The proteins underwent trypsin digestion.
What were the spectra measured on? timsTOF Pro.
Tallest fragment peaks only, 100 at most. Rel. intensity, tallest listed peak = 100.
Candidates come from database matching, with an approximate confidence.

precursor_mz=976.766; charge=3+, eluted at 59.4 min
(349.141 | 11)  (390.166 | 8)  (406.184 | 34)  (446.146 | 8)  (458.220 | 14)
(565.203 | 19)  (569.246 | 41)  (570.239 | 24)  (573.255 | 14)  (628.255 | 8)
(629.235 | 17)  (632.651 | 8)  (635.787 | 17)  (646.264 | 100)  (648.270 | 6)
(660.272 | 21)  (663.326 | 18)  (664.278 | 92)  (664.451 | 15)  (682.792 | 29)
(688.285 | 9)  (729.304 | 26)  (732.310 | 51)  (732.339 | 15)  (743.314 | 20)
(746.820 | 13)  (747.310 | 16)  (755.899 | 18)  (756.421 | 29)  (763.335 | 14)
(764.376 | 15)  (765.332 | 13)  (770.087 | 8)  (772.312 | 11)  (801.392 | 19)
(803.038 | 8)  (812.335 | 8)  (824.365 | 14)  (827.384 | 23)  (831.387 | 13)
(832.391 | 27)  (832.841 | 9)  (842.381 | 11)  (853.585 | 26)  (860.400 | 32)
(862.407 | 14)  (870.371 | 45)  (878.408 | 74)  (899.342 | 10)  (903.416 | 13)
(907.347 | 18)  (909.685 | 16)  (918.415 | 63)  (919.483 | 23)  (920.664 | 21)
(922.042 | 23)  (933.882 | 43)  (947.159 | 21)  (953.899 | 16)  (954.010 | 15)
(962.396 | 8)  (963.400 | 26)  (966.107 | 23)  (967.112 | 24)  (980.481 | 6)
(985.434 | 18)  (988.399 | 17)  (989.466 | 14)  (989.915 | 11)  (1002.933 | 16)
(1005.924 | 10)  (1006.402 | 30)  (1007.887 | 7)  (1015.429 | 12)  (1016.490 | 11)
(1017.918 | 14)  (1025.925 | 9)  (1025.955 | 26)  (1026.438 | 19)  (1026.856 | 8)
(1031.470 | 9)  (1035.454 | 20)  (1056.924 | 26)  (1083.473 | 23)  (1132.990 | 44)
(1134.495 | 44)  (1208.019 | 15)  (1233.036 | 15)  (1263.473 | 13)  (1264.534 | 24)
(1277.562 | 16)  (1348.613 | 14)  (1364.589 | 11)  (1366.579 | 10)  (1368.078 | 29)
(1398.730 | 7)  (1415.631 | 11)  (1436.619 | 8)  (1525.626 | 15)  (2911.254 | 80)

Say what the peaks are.
y3 +C[+57.0215]AR = 406.184 | y4 +Y = 569.246 | y5 +Y = 732.310 | y6 +V = 831.387 | y7 +S = 918.415 | y9 +DT = 1134.495 | y11 +TE = 1364.589 | y11++ = 682.792 | y12++ +Q = 746.820 | y13++ +M = 812.335 | y17++ = 1025.925 | y19++ +TL = 1132.990 | y21++ +TV = 1233.036 | b6 = 565.203 | b7 +V = 664.278 | b8 +T = 765.332 | b9 +L = 878.408 | b14 = 1436.619 | b5-H2O = 446.146 | b7-H2O = 646.264 | b8-H2O = 747.310 | b9-H2O = 860.400

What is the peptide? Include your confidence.
* DSSSSTVTLQGQNMQTEDTSVYYC[+57.0215]AR	good

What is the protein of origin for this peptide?
Ig-like domain-containing protein (A0A8C1VIW2, Cyprinus carpio), residues 84 to 109.

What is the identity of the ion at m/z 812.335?
For m/z 812.335, the assignment is y13++: the last 13 residues (MQTEDTSVYYCAR), charge 2+.

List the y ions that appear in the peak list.
y3, y4, y5, y6, y7, y9, y11, y12, y13, y17, y19 and y21.